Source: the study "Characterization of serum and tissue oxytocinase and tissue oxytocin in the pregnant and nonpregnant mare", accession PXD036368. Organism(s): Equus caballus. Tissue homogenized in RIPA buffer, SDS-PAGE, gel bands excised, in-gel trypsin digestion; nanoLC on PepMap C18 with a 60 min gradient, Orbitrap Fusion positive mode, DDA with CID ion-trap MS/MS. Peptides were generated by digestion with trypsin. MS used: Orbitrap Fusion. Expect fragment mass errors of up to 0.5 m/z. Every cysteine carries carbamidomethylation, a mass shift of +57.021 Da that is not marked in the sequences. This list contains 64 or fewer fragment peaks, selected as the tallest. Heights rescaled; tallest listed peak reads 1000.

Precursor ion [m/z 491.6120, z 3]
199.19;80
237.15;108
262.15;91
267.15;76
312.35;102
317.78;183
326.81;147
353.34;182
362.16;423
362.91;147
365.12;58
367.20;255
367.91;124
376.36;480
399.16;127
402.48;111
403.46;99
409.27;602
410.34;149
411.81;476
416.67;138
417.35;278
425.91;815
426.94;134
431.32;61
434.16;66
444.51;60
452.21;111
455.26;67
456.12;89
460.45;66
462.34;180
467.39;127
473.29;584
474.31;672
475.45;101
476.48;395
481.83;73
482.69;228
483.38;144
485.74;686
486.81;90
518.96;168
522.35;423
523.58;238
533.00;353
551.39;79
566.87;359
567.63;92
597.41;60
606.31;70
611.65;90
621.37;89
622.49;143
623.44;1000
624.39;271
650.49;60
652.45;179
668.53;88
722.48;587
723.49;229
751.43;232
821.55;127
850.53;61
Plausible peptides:
  HGKETVVVTLFSR	secure
Modifications: none | Mass error: -0.4 ppm | Matched intensity: 54% | Bond coverage: 8 of 12 | Precursor neutral mass: 1471.814 Da
Labelled peaks:
ion	m/z
y2	262.15
y3	409.27
y4	522.35
y5	623.44
y6	722.48
y6++	362.16
y7	821.55
y12++	668.53
b4	452.21
b6	652.45
b6++	326.81
b7	751.43
b7++	376.36
b8	850.53
b8++	425.91
b9++	476.48
b10++	533.00
b4-H2O	434.16
b9-H2O++	467.39
b11-H2O++	597.41
prec-H2O+++	485.74
y3 M+1	410.34
y5 M+1	624.39
y6 M+1	723.49